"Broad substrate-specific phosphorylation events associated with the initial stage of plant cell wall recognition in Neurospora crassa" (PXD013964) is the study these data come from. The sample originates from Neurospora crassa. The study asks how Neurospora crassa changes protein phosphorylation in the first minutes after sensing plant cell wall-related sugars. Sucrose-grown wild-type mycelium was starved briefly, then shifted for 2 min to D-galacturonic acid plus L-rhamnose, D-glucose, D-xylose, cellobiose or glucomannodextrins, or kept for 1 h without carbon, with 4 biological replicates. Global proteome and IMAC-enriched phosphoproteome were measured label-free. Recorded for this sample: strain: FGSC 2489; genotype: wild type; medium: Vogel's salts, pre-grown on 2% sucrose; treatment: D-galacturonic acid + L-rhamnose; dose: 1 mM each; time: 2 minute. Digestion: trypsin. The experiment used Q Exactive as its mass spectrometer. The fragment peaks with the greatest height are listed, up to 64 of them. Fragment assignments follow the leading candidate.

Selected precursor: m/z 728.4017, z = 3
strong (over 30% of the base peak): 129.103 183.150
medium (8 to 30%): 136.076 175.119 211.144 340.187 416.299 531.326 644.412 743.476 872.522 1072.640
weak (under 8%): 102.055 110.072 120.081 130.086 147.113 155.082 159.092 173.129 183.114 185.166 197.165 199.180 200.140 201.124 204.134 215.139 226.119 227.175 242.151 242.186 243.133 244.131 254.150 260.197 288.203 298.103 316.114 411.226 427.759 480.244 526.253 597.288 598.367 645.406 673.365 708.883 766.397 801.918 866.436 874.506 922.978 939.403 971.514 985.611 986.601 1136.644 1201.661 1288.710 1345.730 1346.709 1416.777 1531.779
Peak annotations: 872.522 -> y7, 416.299 -> y3, 644.412 -> y5, 175.119 -> y1, 743.476 -> y6, 340.187 -> internal PIE, 531.326 -> y4, 1072.640 -> y9, 1345.730 -> y12, 985.611 -> y8, 526.253 -> internal PIEAD, 242.186 -> b2, 288.203 -> y2, 411.226 -> b8-NH3++, 102.055 -> E immonium, 1416.777 -> y13, 1201.661 -> y10, 766.397 -> y14++, 1288.710 -> y11, 866.436 -> y16++, 316.114 -> internal EAD, 298.103 -> internal EAD-H2O, 1531.779 -> y14, 200.140 -> y3-NH3++, 597.288 -> internal PIEADA, 708.883 -> y13++, 673.365 -> y12++, 922.978 -> y17++, 971.514 -> y18++, 427.759 -> y7-H2O++, 801.918 -> y15++
Call: LKPIEADAGSESIEVLDKIR
Match confidence: confident
Mods: none
Molecular formula: C95H163N25O33
Share of listed intensity explained: 43%
Bond coverage: 18 of 19
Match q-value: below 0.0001
From protein: Succinate dehydrogenase [ubiquinone] flavoprotein subunit, mitochondrial (tca-12, A7UWT5)
Residues: 482-501
Taxon: Neurospora crassa
Neutral mass: 2182.183 Da